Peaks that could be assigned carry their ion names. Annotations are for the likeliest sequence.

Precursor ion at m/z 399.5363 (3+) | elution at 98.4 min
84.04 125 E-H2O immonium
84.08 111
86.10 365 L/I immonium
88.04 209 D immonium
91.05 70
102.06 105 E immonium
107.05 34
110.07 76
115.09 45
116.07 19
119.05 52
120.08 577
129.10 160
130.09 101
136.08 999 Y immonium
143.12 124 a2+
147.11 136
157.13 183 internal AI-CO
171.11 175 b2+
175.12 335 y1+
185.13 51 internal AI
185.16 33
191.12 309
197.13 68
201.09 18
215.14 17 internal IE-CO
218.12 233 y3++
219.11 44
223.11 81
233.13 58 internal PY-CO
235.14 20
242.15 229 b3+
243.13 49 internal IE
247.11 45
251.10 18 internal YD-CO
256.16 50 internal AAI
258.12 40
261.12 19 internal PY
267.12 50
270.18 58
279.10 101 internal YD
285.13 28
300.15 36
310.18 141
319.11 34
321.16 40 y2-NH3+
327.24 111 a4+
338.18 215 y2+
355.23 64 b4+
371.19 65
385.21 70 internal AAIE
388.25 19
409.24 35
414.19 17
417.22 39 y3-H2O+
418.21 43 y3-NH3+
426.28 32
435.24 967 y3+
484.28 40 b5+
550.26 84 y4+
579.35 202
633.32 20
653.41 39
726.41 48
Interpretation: VAAIEYDPYR [confident, 99%]
Modifications: none | Calculated mass: 1195.5873 Da | Error: -0.2 ppm | Explained intensity: 64% | Bonds covered: 8 of 9 | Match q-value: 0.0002 | Taxon: Helicobacter pylori

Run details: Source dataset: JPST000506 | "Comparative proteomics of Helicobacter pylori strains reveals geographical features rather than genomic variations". Recorded for this sample: organism: Helicobacter pylori. Proteolytic enzyme: trypsin.